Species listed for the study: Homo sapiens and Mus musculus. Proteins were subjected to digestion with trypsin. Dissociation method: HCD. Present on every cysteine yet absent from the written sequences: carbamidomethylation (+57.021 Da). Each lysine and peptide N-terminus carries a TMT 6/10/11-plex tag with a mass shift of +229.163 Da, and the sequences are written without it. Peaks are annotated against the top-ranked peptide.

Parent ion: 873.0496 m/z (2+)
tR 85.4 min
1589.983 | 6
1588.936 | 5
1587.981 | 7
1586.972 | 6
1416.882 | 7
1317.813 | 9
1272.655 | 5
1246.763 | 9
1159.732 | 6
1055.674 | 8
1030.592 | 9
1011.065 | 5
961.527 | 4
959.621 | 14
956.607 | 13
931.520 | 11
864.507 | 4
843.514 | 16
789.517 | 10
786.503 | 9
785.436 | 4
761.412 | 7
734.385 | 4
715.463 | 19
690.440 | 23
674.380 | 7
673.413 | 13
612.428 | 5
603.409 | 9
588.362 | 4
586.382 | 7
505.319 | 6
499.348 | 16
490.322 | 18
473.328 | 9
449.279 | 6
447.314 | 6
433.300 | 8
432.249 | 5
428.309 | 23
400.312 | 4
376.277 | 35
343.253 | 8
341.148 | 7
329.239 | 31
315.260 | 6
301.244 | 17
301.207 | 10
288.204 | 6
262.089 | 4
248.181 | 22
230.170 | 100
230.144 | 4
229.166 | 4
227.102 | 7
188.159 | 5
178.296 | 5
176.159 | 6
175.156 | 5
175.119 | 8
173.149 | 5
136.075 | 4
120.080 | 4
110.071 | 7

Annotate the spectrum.
230.170 (cleaved tag); 301.244 (a1); 329.239 (b1); 376.277 (y1); 400.312 (a2); 428.309 (b2); 433.300 (y2); 490.322 (y3); 499.348 (b3); 586.382 (b4); 603.409 (y4); 673.413 (b5); 690.440 (y5); 786.503 (b6); 789.517 (y6); 843.514 (b7); 956.607 (b8); 959.621 (y8); 1055.674 (b9); 1159.732 (y10); 1246.763 (y11); 1317.813 (y12); 1416.882 (y13)

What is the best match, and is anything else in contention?
VVASSLGLVSLGGK
Reliability: 99%
Runners-up: none close